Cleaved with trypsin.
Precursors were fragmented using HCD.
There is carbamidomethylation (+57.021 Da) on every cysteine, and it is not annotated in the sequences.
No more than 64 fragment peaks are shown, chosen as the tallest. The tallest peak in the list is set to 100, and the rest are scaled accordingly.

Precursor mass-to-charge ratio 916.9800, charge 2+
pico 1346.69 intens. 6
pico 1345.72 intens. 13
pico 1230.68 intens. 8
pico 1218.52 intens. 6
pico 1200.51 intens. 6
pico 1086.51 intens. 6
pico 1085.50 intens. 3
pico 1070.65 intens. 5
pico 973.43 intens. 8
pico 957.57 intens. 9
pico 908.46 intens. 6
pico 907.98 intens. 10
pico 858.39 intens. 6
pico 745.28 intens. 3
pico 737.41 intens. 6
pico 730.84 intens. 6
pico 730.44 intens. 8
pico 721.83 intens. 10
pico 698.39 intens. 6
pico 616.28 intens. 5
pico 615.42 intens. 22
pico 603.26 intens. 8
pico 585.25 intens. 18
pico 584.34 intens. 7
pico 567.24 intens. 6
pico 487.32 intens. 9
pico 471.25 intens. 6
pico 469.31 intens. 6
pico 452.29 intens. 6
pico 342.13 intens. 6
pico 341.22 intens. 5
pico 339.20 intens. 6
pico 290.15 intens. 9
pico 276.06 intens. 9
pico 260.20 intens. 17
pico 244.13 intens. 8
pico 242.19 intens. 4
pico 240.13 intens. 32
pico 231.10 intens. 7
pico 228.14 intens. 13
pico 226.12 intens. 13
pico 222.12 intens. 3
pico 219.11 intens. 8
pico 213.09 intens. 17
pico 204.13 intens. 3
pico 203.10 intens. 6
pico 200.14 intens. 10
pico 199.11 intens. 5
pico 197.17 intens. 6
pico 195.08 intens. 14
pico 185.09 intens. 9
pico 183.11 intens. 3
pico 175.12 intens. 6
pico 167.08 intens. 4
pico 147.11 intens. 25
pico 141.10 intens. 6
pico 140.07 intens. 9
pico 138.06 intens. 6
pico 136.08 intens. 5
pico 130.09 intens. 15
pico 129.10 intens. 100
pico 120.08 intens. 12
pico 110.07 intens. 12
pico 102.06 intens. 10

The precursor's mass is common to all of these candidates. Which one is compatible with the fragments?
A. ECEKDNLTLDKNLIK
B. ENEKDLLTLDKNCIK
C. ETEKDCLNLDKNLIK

Choice C, ETEKDCLNLDKNLIK.

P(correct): 90%
Annotated peaks: 147.11 (y1), 260.20 (y2), 487.32 (y4), 615.42 (y5), 730.44 (y6), 957.57 (y8), 1070.65 (y9), 1230.68 (y10), 1345.72 (y11), 737.41 (y12^2), 231.10 (b2), 603.26 (b5), 1218.52 (b10), 730.84 (b12^2), 129.10 (y1-H2O), 130.09 (y1-NH3), 242.19 (y2-H2O), 469.31 (y4-H2O), 213.09 (b2-H2O), 342.13 (b3-H2O), 585.25 (b5-H2O), 745.28 (b6-H2O), 1085.50 (b9-H2O), 1200.51 (b10-H2O), 721.83 (b12-H2O^2), 102.06 (a1), 203.10 (a2), 907.98 (precursor-H2O^2), 908.46 (precursor-NH3^2), 341.22 (LNL internal)